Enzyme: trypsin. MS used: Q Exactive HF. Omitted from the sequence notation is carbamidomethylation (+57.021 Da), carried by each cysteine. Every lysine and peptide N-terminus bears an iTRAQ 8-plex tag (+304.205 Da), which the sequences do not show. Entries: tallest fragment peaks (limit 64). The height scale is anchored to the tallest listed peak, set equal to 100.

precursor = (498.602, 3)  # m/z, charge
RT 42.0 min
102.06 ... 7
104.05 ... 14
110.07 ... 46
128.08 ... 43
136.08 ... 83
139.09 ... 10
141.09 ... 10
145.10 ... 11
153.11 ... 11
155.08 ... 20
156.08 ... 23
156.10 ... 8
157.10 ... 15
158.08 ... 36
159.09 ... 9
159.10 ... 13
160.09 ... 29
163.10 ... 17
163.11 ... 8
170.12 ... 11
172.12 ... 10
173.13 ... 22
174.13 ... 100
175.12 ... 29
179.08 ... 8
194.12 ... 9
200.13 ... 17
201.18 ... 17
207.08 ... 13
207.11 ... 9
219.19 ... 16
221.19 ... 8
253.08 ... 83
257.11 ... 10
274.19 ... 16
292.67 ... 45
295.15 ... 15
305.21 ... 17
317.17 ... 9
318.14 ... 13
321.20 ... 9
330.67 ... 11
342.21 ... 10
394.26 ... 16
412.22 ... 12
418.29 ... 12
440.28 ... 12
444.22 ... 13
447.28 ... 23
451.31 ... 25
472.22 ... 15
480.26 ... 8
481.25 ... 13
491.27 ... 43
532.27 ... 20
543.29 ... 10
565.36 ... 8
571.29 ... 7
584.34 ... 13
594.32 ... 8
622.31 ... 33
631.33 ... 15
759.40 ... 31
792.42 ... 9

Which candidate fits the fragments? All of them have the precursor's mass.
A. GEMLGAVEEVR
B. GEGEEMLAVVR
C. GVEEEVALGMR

A (GEMLGAVEEVR). How many b and y ions does each candidate match? 8 for A, 3 for B and 1 for C.

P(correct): 99%
Marked peaks: 491.27 is b2; 622.31 is b3; 759.40 is y7; 175.12 is y1; 532.27 is y4; 305.21 is whole tag; 274.19 is y2; 631.33 is y5; 104.05 is immonium M; 792.42 is b5; 594.32 is a3; 102.06 is immonium E